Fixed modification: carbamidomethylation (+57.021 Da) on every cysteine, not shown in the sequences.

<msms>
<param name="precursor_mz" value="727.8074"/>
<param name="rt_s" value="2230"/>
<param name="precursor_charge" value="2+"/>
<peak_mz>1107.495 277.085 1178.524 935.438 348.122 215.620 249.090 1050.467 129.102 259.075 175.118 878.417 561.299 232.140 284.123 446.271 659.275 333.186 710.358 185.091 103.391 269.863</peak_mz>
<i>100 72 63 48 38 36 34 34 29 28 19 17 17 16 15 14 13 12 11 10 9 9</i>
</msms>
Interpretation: M(ox)EAGN(deam)GSTEDLTGR 99%
Chemical formula: C55H91N17O27S; Calculated mass: 1453.5991 Da; Precursor error: +0.8 ppm; Intensity explained: 82%; Cleavages seen: 10 of 13; Precursor neutral mass: 1453.600 Da
Peak labels: y1 (175.118), y2 (232.140), a2 (249.090), b2-H2O (259.075), b2 (277.085), b3-CH4SO (284.123), y3 (333.186), b3 (348.122), y4 (446.271), y5 (561.299), y8 (878.417), y9 (935.438), y10 (1050.467), y11 (1107.495), y12 (1178.524)

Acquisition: The protease used was trypsin. Instrument of acquisition: Q Exactive HF.